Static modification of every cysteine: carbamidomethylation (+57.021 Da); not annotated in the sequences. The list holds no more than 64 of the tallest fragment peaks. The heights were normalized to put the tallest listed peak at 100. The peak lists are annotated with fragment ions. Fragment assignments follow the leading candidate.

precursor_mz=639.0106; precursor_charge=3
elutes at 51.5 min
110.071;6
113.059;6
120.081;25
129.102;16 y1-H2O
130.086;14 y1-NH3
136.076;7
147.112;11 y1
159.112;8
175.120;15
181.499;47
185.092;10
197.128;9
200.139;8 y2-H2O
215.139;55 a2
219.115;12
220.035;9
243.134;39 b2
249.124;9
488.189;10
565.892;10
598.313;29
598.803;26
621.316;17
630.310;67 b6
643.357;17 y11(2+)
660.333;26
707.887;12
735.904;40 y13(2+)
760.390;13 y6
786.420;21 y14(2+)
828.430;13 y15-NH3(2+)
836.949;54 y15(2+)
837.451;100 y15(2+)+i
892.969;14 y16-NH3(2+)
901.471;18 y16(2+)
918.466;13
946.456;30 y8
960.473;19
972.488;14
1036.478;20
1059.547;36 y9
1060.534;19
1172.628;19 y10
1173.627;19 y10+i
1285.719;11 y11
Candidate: LETTGQLLIADREEQAK (confident)
Molecular formula: C81H139N23O30
Calculated mass: 1914.0058 Da
Matched intensity: 62%
Backbone bonds with an ion: 10 of 16
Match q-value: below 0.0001
Residues the ladder does not order: G5-Q6, A10-D11, R12-A16

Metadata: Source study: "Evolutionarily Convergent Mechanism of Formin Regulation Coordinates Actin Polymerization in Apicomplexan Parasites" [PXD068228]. This sample is of Toxoplasma gondii ME49 origin. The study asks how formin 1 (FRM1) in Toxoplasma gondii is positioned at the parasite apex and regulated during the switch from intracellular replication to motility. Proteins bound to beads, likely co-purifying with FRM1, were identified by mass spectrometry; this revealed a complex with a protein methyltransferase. Sample conditions: strain: ME49; extract: in-gel tryptic digest. The proteins underwent trypsin digestion. MS/MS acquired on Orbitrap Eclipse.